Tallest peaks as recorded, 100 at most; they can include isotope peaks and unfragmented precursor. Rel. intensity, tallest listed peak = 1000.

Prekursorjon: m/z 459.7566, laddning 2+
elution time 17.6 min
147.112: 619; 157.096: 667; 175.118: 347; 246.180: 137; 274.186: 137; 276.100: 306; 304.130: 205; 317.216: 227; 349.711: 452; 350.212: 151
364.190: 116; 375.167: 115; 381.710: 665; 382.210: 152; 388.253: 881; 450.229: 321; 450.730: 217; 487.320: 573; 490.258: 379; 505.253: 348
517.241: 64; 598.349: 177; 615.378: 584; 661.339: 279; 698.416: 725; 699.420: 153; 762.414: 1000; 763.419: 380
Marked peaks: 147.112 [y1], 157.096 [b2], 246.180 [y2], 276.100 [int(M(ox)Q)], 304.130 [b3], 317.216 [y3], 349.711 [y7-CH4SO^2+], 350.212 [y7-CH4SO^2+ 13C], 375.167 [int(VM(ox)Q)], 381.710 [y7^2+], 382.210 [y7^2+ 13C], 388.253 [y4], 487.320 [y5], 598.349 [y6-NH3], 615.378 [y6], 698.416 [y7-CH4SO], 699.420 [y7-CH4SO 13C], 762.414 [y7], 763.419 [y7 13C]
Candidate peptides: {"GVM(ox)QVAAVK": "99%"}
Formula: C39H71N11O12S
Precursor mass error: -1.9 ppm
Bonds covered: 7 of 8
Precursor neutral mass: 917.499 Da

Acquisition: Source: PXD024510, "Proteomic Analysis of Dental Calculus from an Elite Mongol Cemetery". Proteolysis was carried out with trypsin. Instrument of acquisition: Q Exactive.